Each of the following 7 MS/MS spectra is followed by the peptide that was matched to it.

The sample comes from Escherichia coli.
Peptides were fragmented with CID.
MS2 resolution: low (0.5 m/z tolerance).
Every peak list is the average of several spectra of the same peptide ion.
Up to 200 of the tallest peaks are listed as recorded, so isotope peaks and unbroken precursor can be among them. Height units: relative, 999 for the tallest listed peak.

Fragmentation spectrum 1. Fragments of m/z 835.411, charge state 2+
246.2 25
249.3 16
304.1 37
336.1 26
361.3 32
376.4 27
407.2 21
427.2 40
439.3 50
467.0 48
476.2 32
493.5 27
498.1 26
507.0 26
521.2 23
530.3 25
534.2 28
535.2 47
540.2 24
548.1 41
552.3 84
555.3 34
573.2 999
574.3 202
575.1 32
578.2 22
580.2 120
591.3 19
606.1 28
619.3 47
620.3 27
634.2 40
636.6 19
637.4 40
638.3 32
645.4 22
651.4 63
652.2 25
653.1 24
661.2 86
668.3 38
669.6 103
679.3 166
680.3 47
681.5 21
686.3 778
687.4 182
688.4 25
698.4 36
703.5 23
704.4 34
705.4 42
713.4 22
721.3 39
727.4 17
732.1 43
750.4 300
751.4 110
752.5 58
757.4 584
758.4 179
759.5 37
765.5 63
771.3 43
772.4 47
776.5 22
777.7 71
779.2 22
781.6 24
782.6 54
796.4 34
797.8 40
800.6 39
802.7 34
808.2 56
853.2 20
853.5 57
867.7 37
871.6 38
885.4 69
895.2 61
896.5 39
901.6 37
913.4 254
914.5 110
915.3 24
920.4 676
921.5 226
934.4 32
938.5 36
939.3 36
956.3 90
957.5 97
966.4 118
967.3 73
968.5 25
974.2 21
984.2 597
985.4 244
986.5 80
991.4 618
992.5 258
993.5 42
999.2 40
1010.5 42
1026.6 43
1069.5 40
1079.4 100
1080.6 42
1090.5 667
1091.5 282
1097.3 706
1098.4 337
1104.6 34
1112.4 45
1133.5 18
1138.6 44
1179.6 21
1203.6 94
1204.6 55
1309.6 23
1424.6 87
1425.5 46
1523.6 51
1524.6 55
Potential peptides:
1. MGDYIVAYALPDDVK (99%)
Identified fragments:
- y2, 246.2
- b3, 304.1
- b4, 467.0
- y4, 476.2
- a5, 552.3
- y5-H2O, 555.3
- y5, 573.2
- y5 isotope, 574.3
- b5, 580.2
- b6-H2O, 661.2
- y6-H2O, 668.3
- b6, 679.3
- b6 isotope, 680.3
- y6, 686.3
- y6 isotope, 687.4
- b7, 750.4
- b7 isotope, 751.4
- y7, 757.4
- y7 isotope, 758.4
- a8, 885.4
- b8, 913.4
- b8 isotope, 914.5
- y8, 920.4
- y8 isotope, 921.5
- a9, 956.3
- b9-H2O, 966.4
- b9-H2O isotope, 967.3
- b9, 984.2
- y9, 991.4
- y9 isotope, 992.5
- a10, 1069.5
- b10-H2O, 1079.4
- b10-H2O isotope, 1080.6
- y10, 1090.5
- y10 isotope, 1091.5
- b10, 1097.3
- b10 isotope, 1098.4
- y11, 1203.6
- y11 isotope, 1204.6
- b12, 1309.6
- b13, 1424.6
- b13 isotope, 1425.5
- b14, 1523.6
- b14 isotope, 1524.6

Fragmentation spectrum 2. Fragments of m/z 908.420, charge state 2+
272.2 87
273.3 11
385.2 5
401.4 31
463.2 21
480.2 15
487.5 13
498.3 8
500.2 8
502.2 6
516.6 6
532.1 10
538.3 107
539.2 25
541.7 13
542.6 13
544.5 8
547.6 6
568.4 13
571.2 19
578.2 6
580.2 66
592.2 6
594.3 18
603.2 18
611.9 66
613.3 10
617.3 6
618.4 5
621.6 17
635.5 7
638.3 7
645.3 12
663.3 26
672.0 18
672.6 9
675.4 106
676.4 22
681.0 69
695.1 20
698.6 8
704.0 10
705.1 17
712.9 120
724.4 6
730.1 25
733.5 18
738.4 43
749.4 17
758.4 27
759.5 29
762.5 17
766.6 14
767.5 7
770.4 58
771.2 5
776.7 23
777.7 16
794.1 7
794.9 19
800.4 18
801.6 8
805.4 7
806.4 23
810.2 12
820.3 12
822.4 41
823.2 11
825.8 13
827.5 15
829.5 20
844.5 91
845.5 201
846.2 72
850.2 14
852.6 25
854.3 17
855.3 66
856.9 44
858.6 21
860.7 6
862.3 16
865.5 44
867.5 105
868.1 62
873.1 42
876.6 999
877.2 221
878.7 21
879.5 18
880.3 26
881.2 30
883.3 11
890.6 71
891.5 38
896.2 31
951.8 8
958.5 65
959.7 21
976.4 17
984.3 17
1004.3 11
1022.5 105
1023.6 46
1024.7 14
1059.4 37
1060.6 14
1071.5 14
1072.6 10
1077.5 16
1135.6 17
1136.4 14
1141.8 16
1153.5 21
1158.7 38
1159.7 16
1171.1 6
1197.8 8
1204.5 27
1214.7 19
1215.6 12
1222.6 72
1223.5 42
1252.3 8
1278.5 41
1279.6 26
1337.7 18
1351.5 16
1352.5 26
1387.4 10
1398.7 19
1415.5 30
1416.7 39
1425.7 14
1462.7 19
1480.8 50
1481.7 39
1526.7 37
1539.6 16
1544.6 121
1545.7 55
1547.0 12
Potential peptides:
1. IYDSDSILSM[Oxidation]HHEPR (99%)
Identified fragments:
- y2, 272.2
- y4, 538.3
- y4 isotope, 539.2
- y10++, 611.9
- b6-H2O, 663.3
- y5, 675.4
- y5 isotope, 676.4
- y12++, 712.9
- y13++, 770.4
- y6, 822.4
- y8, 1022.5
- y8 isotope, 1023.6
- y10, 1222.6
- y10 isotope, 1223.5
- b11, 1278.5
- b11 isotope, 1279.6
- b12, 1415.5
- b13-H2O, 1526.7
- b13, 1544.6
- b13 isotope, 1545.7

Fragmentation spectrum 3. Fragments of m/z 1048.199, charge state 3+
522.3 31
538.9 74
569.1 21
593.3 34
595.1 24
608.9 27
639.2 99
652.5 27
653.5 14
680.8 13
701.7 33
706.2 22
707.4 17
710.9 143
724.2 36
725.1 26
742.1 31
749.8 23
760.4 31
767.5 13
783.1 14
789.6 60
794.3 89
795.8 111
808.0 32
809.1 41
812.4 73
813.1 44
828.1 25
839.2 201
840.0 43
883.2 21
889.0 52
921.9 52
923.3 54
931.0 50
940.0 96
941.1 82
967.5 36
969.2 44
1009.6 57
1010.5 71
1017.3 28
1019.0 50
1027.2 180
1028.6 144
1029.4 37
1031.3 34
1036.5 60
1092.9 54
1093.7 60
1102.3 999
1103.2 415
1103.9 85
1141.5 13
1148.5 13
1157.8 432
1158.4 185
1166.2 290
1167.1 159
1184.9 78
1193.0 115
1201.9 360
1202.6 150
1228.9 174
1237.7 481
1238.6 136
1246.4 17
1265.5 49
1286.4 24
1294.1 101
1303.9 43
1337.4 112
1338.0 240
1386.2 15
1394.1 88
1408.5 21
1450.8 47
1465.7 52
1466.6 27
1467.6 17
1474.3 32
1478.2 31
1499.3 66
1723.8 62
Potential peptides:
1. NELLSLAAQSPNQVTGVRPNGLEDTPM[Oxidation]FK (99%)
Identified fragments:
- y5, 639.2
- y12++, 710.9
- b8-H2O, 794.3
- y15++, 839.2
- y7, 883.2
- y16++, 889.0
- b18++, 940.0
- b10, 1027.2
- y20++, 1102.3
- y21++, 1166.2
- y22-NH3++ or y22-H2O++, 1193.0
- y22++, 1201.9
- b25-H2O++ or y24++, 1294.1
- y25++, 1337.4
- y26++, 1394.1
- b14, 1465.7
- b14 isotope, 1466.6

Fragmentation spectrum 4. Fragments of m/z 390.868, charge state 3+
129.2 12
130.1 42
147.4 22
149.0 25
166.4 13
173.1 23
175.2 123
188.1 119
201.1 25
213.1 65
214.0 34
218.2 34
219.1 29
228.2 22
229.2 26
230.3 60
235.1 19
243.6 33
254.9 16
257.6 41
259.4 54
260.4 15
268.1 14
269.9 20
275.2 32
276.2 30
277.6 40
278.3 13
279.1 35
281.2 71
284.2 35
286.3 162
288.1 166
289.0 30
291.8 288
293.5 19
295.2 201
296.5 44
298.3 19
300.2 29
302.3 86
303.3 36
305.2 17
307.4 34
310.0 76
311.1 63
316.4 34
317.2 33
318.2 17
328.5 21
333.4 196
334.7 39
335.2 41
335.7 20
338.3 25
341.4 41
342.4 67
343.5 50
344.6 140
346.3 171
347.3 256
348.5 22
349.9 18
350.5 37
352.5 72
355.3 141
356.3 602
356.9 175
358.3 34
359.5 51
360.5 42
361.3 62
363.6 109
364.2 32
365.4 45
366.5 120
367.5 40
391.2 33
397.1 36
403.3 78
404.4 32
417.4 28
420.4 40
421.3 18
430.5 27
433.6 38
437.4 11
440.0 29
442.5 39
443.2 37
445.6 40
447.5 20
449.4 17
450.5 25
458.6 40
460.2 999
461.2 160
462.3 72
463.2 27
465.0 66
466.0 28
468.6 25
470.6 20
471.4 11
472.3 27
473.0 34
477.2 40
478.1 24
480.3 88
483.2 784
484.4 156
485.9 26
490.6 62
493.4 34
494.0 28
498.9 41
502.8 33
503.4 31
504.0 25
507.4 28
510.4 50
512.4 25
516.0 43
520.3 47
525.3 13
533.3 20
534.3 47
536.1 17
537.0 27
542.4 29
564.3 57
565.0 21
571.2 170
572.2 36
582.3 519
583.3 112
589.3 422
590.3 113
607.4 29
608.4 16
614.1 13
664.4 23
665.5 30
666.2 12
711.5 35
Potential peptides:
1. HPTFVEGDIR (99%)
Identified fragments:
- y1, 175.2
- y5-H2O++, 286.3
- y2, 288.1
- b5++, 291.8
- y5++, 295.2
- y6++, 344.6
- b6-H2O++, 347.3
- b6++, 356.3
- y4, 460.2
- y4 isotope, 461.2
- b4, 483.2
- b4 isotope, 484.4
- b5, 582.3
- b5 isotope, 583.3
- y5, 589.3
- y5 isotope, 590.3

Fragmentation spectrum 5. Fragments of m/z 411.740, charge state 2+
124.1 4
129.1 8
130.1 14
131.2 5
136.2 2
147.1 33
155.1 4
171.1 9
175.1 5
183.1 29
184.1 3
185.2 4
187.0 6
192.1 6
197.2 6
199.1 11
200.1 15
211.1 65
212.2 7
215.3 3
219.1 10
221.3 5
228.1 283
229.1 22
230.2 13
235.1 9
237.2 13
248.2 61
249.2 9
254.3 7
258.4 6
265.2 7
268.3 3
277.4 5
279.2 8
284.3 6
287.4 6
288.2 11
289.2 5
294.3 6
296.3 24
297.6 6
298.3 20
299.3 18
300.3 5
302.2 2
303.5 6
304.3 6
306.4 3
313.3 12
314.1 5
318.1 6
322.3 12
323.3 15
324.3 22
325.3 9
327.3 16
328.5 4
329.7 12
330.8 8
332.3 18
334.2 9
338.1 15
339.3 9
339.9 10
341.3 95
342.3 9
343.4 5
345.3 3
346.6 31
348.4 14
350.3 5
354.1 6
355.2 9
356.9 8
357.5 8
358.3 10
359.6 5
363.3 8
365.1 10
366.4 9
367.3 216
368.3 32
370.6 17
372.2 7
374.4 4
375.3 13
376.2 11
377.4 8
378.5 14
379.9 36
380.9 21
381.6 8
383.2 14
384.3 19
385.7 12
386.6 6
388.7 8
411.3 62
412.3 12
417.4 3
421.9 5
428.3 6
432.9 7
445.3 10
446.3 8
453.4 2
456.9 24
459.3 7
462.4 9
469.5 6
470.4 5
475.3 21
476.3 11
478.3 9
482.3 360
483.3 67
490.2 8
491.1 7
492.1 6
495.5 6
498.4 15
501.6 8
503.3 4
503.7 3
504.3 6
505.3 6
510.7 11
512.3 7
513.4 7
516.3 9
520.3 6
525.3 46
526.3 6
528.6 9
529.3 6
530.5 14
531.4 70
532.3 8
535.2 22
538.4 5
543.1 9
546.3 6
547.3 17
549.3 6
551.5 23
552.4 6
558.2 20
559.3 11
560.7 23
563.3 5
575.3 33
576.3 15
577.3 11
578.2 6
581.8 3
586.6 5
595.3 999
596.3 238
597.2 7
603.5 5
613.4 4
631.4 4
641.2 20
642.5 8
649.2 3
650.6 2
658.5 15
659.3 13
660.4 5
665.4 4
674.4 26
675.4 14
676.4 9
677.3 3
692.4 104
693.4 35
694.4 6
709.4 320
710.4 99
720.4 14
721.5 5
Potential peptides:
1. INLAYTK (99%)
Identified fragments:
- y1, 147.1
- b2-NH3, 211.1
- b2, 228.1
- y2, 248.2
- b3-NH3, 324.3
- b3, 341.3
- y4, 482.3
- y4 isotope, 483.3
- b5, 575.3
- b5 isotope, 576.3
- y5, 595.3
- y5 isotope, 596.3
- y6-NH3, 692.4
- y6-NH3 isotope, 693.4
- y6, 709.4
- y6 isotope, 710.4

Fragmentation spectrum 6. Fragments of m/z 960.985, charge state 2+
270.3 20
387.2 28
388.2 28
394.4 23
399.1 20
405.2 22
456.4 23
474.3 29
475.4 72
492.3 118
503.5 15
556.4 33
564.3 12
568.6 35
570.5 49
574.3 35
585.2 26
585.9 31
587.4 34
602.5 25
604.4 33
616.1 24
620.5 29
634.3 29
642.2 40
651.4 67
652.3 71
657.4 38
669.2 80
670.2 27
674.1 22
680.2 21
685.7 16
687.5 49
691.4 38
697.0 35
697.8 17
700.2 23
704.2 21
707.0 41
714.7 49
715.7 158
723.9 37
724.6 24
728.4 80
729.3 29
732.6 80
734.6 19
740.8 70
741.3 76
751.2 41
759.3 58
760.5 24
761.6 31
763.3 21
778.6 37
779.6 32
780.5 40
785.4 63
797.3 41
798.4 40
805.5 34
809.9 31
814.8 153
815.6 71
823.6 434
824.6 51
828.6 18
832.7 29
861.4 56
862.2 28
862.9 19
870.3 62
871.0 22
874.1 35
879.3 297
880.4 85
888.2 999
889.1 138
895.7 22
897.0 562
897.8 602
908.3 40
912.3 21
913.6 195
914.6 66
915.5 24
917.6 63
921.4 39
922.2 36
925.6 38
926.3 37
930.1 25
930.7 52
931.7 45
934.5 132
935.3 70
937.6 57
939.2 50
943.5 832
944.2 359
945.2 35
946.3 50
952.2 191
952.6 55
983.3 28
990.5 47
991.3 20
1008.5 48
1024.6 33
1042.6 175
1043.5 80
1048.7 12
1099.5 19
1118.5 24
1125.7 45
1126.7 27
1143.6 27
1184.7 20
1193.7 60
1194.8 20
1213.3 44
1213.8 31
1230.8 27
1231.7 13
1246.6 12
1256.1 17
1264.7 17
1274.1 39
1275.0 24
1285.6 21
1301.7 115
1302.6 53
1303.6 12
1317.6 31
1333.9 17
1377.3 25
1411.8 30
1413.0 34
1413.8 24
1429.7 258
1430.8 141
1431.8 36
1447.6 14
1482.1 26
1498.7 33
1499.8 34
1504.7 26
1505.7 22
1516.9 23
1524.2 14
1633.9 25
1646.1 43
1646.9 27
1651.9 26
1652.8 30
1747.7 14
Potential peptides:
1. LREGNSAGKETSAKSEEK (99%)
Identified fragments:
- y3-H2O, 387.2
- y3-NH3, 388.2
- y3, 405.2
- b4, 456.4
- y4-H2O, 474.3
- y4, 492.3
- y5, 620.5
- b6, 657.4
- y6, 691.4
- b14++, 715.7
- b7, 728.4
- b7 isotope, 729.3
- b8, 785.4
- b16++, 823.6
- y8 or b17-H2O++, 879.3
- b17++, 888.2
- b9, 913.6
- b9 isotope, 914.6
- prec-H2O++, 952.2
- y9-H2O, 990.5
- y9, 1008.5
- b10-H2O, 1024.6
- b10, 1042.6
- b10 isotope, 1043.5
- b11-H2O, 1125.7
- b11-H2O isotope, 1126.7
- b11, 1143.6
- y11, 1193.7
- y11 isotope, 1194.8
- b12, 1230.8
- b12 isotope, 1231.7
- b13, 1301.7
- b13 isotope, 1302.6
- b14-H2O, 1411.8
- b14, 1429.7
- b14 isotope, 1430.8
- b15-NH3, 1499.8
- b15, 1516.9
- y16-H2O, 1633.9
- y16, 1651.9
- y16 isotope, 1652.8

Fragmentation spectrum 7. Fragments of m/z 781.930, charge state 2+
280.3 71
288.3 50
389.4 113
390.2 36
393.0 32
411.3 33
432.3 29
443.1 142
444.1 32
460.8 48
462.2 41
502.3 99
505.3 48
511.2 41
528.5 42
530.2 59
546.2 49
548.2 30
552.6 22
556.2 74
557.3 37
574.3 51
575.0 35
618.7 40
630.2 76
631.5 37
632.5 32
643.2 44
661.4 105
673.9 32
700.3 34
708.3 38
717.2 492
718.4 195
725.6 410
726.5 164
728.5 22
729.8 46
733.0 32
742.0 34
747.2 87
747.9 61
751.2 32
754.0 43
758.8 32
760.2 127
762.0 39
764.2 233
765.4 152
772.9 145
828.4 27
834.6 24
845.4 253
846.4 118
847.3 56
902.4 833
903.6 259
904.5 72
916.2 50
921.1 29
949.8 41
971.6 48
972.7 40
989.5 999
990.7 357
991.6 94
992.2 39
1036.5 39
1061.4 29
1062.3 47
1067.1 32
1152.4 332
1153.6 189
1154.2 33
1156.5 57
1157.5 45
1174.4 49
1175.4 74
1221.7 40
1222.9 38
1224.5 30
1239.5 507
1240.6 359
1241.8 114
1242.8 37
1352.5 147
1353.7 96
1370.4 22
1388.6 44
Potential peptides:
1. LPISYSGGASQLTIR (99%)
Identified fragments:
- y2, 288.3
- y3, 389.4
- y3 isotope, 390.2
- b4, 411.3
- y4, 502.3
- a5, 546.2
- b5-H2O, 556.2
- b5-H2O isotope, 557.3
- b5, 574.3
- y5, 630.2
- b6-H2O, 643.2
- b6, 661.4
- y6, 717.2
- y14++, 725.6
- prec-H2O++, 772.9
- y8, 845.4
- y9, 902.4
- y9 isotope, 903.6
- y10-H2O, 971.6
- y10, 989.5
- b11, 1061.4
- y11, 1152.4
- y11 isotope, 1153.6
- b12-H2O, 1156.5
- y12-H2O, 1221.7
- y12, 1239.5
- y12 isotope, 1240.6
- y13, 1352.5
- y13 isotope, 1353.7
- b14, 1388.6